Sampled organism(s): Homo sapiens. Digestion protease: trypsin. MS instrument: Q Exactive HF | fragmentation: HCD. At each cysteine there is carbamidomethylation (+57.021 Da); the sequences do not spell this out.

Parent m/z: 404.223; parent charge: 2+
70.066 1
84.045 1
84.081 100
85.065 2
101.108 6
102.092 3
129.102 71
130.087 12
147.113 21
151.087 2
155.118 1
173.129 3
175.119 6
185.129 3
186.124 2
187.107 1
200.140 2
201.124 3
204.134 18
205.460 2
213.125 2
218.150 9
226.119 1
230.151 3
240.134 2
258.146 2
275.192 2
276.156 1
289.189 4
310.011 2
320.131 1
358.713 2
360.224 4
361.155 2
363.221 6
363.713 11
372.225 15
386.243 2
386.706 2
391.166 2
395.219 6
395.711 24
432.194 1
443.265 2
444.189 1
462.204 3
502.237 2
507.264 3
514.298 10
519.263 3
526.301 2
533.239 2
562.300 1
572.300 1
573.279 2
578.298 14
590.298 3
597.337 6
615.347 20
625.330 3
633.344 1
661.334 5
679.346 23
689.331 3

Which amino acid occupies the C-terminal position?
K, that is, lysine.

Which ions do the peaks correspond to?
147.11 y1 +K | 218.15 y2 +A | 289.19 y3 +A | 360.22 y4 +A | 507.26 y5 +M[+15.9949] | 578.30 y6 +A | 679.35 y7 +T | 230.15 b2 +KT | 519.26 b5 +AM[+15.9949]A | 590.30 b6 +A | 661.33 b7 +A | 129.10 y1-H2O | 130.09 y1-NH3 | 200.14 y2-H2O | 201.12 y2-NH3 | 443.27 y5-CH4SO | 514.30 y6-CH4SO | 615.35 y7-CH4SO | 213.13 b2-NH3 | 502.24 b5-NH3 | 526.30 b6-CH4SO | 573.28 b6-NH3 | 597.34 b7-CH4SO | 101.11 a1 | 562.30 a6 | 633.34 a7 | 372.23 precursor-CH4SO++ | 395.22 precursor-H2O++ | 395.71 precursor-NH3++ | 361.16 int AM[+15.9949]AA | 391.17 int TAM[+15.9949]A | 84.08 immonium K-NH3

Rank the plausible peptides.
KTAM[+15.9949]AAAK (99%)

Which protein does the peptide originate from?
Large ribosomal subunit protein eL24 (RPL24, P83731), residues 124 to 131.

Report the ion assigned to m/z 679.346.
m/z 679.346, ion y7, the last 7 residues (TAMAAAK), charge 1+.